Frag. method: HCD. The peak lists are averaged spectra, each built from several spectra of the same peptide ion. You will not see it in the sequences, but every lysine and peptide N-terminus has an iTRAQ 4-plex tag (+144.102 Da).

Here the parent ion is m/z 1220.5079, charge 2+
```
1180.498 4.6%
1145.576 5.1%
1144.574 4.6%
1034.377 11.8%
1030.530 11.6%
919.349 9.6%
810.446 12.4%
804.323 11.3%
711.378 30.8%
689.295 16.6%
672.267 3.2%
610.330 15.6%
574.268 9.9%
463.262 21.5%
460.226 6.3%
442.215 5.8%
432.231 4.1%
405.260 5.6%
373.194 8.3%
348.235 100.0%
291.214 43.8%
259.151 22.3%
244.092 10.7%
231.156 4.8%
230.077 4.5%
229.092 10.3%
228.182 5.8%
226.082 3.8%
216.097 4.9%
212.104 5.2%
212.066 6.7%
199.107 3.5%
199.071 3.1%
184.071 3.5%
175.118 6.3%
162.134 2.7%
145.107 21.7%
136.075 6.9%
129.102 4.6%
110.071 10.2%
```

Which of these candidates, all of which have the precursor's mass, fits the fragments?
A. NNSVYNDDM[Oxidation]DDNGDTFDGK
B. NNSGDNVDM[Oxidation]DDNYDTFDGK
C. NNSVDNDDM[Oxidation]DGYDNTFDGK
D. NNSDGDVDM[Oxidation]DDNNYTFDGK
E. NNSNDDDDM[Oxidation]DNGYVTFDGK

NNSNDDDDM[Oxidation]DNGYVTFDGK, candidate E.

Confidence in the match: 99%
What each peak is: {"y1 +K": 291.214, "y2 +G": 348.235, "y3 +D": 463.262, "y4 +F": 610.330, "y5 +T": 711.378, "y6 +V": 810.446, "y8 +GY": 1030.530, "y9 +N": 1144.574, "b1 +N": 259.151, "b2 +N": 373.194, "b3 +S": 460.226, "b4 +N": 574.268, "b5 +D": 689.295, "b6 +D": 804.323, "b7 +D": 919.349, "b8 +D": 1034.377, "b3-18": 442.215, "b5-17": 672.267, "a1": 231.156, "a3": 432.231, "internal ND": 230.077, "Imm-Y": 136.075, "cleaved tag": 145.107, "y9 13C": 1145.576}